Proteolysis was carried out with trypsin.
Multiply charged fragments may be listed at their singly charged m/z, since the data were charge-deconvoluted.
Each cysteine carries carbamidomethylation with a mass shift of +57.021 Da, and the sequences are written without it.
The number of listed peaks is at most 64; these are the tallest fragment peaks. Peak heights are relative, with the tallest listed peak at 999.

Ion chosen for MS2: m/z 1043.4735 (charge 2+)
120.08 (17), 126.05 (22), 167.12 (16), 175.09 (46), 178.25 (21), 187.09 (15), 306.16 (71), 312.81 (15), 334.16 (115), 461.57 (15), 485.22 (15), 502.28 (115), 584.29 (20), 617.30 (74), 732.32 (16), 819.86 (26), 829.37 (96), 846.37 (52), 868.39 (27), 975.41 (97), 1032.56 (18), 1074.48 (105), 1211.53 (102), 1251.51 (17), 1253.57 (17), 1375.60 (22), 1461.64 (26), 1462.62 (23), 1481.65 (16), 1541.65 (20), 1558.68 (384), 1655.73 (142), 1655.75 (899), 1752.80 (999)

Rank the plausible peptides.
FWPPPSYHVENDDNVNR
Chance of being right: 0.99
Alternatives: -

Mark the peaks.
502.28: y4+; 617.30: y5+; 732.32: y6+; 846.37: y7+; 975.41: y8+; 1074.48: y9+; 1211.53: y10+; 1461.64: y12+; 1558.68: y13+; 1655.75: y14+; 1752.80: y15+; 334.16: b2+; 1541.65: y13-NH3+; 819.86: y14-NH3++; 868.39: y15-NH3++; 306.16: a2+; 120.08: F immonium